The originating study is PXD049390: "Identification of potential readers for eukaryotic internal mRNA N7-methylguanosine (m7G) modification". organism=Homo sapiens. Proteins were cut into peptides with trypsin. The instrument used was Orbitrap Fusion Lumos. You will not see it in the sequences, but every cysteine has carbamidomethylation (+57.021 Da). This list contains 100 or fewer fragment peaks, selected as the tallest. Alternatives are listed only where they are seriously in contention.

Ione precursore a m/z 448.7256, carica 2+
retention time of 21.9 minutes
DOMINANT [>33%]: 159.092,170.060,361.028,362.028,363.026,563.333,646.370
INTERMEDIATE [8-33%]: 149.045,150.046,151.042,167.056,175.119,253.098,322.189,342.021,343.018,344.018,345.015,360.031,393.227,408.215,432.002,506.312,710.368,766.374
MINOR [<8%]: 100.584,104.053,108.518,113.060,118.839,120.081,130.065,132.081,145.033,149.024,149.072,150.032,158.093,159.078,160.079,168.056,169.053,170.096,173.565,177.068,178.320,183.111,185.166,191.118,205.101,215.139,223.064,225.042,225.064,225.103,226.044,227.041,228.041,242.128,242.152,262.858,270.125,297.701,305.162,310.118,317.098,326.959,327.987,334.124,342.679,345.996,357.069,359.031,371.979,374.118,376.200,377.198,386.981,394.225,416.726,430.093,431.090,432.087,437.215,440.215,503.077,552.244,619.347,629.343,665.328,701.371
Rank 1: WM[+15.9949]GIAFR
Confidence in the match: very strong
Modifications: oxidation on M2
Formula: C42H61N11O9S
Calculated mass: 895.4374 Da
Share of listed intensity explained: 28%
Bonds covered: 6 of 6
Protein match: Heterogeneous nuclear ribonucleoprotein U-like protein 1 (HNRNPUL1, Q9BUJ2)
Protein positions: 351-357
Species: Homo sapiens
Measured neutral mass: 895.437 Da
Labelled peaks: 104.053 imm M | 120.081 imm F | 158.093 y1-NH3+ | 159.092 imm W | 175.119 y1+ | 242.152 GIA internal | 270.125 b2-CH4SO+ | 305.162 y2-NH3+ | 322.189 y2+ | 334.124 b2+ | 376.200 y3-NH3+ | 393.227 y3+ | 416.726 parent-CH4SO++ | 440.215 parent-NH3++ | 506.312 y4+ | 563.333 y5+ | 646.370 y6-CH4SO+ | 710.368 y6+